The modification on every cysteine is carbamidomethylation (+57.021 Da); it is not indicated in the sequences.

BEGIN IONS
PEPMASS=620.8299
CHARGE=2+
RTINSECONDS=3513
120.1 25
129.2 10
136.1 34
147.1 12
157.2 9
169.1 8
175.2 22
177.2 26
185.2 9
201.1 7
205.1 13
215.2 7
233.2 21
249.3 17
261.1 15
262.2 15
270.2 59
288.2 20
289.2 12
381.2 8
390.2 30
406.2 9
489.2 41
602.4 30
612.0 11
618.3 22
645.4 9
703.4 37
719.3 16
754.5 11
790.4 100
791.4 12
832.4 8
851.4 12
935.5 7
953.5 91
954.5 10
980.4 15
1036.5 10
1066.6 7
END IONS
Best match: SSIYSTLVTGGR
Match probability: 99%
Close rivals: none
Molecular formula: C53H89N15O19
Monoisotopic mass: 1239.6459 Da
Mass error: -0.5 ppm
Matched intensity: 65%
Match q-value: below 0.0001
Species: Salmonella phage
Observed mass: 1239.645 Da
Residues the ladder does not order: S1-I3, G10-R12
Marked peaks: 136.1 immonium Y | 147.1 a2 | 175.2 y1 or b2 | 215.2 y2-17 | 270.2 b3-18 | 288.2 b3 | 289.2 y3 | 390.2 y4 | 489.2 y5 | 602.4 y6 | 612.0 precursor-18(2+) | 703.4 y7 | 790.4 y8 | 791.4 y8 isotope | 851.4 b8 | 935.5 y9-18 | 953.5 y9 | 954.5 y9 isotope

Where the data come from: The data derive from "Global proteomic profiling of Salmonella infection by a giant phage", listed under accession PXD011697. The sample was prepared from Salmonella phage SPN3US. The sample: material: cells; medium: M9CA medium with glucose. Protease: trypsin. What were the spectra measured on? Orbitrap Fusion Lumos. Fragments were measured at unit resolution, so match them within 0.5 m/z.